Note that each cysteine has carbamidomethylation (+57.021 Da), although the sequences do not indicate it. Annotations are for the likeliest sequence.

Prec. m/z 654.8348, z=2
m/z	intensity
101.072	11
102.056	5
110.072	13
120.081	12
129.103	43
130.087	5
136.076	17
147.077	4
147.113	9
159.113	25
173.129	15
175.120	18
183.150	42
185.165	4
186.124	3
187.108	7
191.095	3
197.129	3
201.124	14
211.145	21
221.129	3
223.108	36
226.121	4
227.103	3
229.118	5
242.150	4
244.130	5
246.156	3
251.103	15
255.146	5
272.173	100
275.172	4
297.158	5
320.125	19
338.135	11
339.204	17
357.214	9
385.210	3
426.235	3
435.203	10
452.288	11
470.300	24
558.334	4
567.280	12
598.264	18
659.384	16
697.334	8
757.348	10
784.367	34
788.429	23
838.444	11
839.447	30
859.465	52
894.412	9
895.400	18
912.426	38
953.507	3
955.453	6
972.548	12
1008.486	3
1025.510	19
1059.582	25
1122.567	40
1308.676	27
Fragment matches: 101.072 immonium Q; 129.103 y1-18; 130.087 y1-17; 136.076 immonium Y; 147.113 y1; 159.113 a2; 187.108 b2; 201.124 y2-17; 275.172 y3; 339.204 internal-PLQ; 426.235 internal-PLQS; 435.203 y4; 598.264 y5; 697.334 y6; 784.367 y7; 894.412 y8-18; 895.400 y8-17; 912.426 y8; 1008.486 y9-17; 1025.510 y9; 1122.567 y10
Candidates:
  SVPLQSVYCGAK, confident
Mods: only the fixed ones
Precursor mass error: +0.5 ppm
Share of listed intensity explained: 36%
Protein: Fatty acyl-CoA reductase (acr3, A0ABY3ZE03)
Residues: 151-162
Protein's organism: Streptomyces rimosus

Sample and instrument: The sample originates from Streptomyces rimosus subsp. rimosus. Sample details: material: cells. Digest: trypsin. Mass spectrometer: Q Exactive HF. Processing: isotope clusters collapsed and converted to charge 1; other peaks left as measured.